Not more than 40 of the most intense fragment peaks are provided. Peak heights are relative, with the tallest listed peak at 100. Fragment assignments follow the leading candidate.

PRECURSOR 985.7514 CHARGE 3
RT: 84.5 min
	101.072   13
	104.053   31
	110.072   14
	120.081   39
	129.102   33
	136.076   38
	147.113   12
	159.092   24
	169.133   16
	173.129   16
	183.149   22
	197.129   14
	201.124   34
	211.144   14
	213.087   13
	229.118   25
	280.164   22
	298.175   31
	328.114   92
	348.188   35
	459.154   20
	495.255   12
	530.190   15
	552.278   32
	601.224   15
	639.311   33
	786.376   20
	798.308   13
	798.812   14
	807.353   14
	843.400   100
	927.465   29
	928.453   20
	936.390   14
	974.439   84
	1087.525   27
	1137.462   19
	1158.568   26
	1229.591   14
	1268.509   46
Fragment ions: 147.113 y1 +K; 348.188 y4 +GGS; 495.255 y5 +F; 552.278 y6 +G; 639.311 y7 +S; 786.376 y8 +F; 843.400 y9 +G; 974.439 y10 +M; 1087.525 y11 +I; 1158.568 y12 +A; 1229.591 y13 +A; 807.353 b7; 936.390 b8 +E; 1137.462 b11 +SGG; 1268.509 b12 +M; 798.308 b15^2+ +PDD; 129.102 y1-18; 213.087 int PD; 328.114 int PDD; 459.154 int MPDD; 530.190 int PDDMA; 601.224 int PDDMAA; 104.053 imm. M; 120.081 imm. F; 798.812 b15^2+ iso1
Assignment: KAEDTDFESGGMPDDMAAIMGFSGFGGSK
Assignment confidence: 99%
Lower-ranked matches: none
PTMs: none
Elemental formula: C125H187N31O46S3
Monoisotopic mass: 2954.2409 Da
Precursor mass error: -2.9 ppm
Matched intensity: 70%
Backbone bonds with an ion: 16 of 28
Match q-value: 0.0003
Protein's organism: Drosophila melanogaster
Measured neutral mass: 2954.232 Da

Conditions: Sample from Drosophila melanogaster. Digest: trypsin. Precursors were fragmented using HCD; instrument: Q Exactive.